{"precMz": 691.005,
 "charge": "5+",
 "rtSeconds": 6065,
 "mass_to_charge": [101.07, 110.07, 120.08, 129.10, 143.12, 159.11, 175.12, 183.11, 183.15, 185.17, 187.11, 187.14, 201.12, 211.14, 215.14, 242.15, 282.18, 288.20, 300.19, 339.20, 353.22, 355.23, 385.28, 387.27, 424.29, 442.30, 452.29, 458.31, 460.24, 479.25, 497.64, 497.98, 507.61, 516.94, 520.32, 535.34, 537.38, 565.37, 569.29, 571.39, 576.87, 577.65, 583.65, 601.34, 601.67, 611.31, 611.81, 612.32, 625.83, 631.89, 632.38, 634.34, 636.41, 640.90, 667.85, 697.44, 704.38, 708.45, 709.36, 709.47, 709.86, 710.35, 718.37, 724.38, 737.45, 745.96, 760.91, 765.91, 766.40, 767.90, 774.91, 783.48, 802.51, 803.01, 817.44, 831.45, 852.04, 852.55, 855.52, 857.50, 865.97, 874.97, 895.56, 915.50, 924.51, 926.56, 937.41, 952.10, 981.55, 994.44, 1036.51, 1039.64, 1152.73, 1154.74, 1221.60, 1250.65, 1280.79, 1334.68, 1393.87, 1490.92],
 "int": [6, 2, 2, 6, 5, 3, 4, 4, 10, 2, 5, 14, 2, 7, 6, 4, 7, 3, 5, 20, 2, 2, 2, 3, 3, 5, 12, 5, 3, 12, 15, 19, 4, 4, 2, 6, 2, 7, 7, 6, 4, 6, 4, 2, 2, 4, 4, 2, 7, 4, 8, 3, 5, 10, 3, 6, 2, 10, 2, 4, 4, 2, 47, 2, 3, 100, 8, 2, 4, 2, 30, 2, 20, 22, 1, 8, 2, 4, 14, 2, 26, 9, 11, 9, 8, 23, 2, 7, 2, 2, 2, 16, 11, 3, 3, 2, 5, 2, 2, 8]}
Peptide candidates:
1. TIKVPHSVDC(cam)LQGILSVIPLQLLAFHLAVLR	very high, 99%
PTMs: carbamidomethylation on C10
Explained intensity: 88%
Protein: Glutamine--fructose-6-phosphate aminotransferase [isomerizing] 1 (GFPT1, Q06210)
Residues: 652-682
Precursor neutral mass: 3449.989 Da
Order not fixed by the main ion series: T1-I2, K3-V4, P5-C10
What each peak is:
- y13^2+, 745.96
- b13^2+, 718.37
- b14^2+, 774.91
- b16-18^2+, 865.97
- y8, 926.56
- y14^2+ iso1, 803.01
- y14^2+, 802.51
- internal-PLQ, 339.20
- y13^3+ iso1, 497.98
- y9, 1039.64
- y13^3+, 497.64
- a2, 187.14
- y7, 855.52
- internal-IPLQ, 452.29
- b13^3+, 479.25
- y10, 1152.73
- y16^2+, 895.56
- y11^2+, 640.90
- internal-IP-28, 183.15
- y6, 708.45
- b17-18^2+, 915.50
- b16^2+, 874.97
- y13, 1490.92
- y11-17^2+, 632.38
- b17^2+, 924.51
- b15^2+, 831.45
- internal-IP, 211.14
- internal-PLQLL, 565.37
- b10^2+, 569.29
- b11^2+, 625.83
- internal-LSV-18, 282.18
- y17^2+, 952.10
- y14^3+, 535.34
- y12^2+, 697.44
- y5, 571.39
- imm(Q), 101.07
- b2, 215.14
- y4, 458.31
- y11, 1280.79
- internal-PLQLLA, 636.41
- internal-LSV, 300.19
- internal-SV, 187.11
- b4, 442.30
- y15^2+ iso1, 852.55
- internal-LS-18, 183.11
- b14^3+, 516.94
- y1, 175.12
- b16^3+, 583.65
- internal-LQ, 242.15
- y10^2+, 576.87
- b13-17^2+, 709.86
- b14-17^2+, 766.40
- internal-SV-28, 159.11
- y3, 387.27
- y13-17^2+, 737.45
- y2, 288.20
- b12^3+, 460.24
- b4-18, 424.29
- internal-LQL, 355.23
- y15^2+, 852.04
- b11, 1250.65
- internal-LS, 201.12
- y9^2+, 520.32
- imm(H), 110.07
- b14-18^2+, 765.91
- y12, 1393.87
- b13-18^2+, 709.36
- imm(F), 120.08

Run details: Sample source (organism): Homo sapiens. Sample details: extract: K-GG peptide immunoprecipitation; dose: 15 mg protein input. The protease used was trypsin. Fragmentation used: HCD.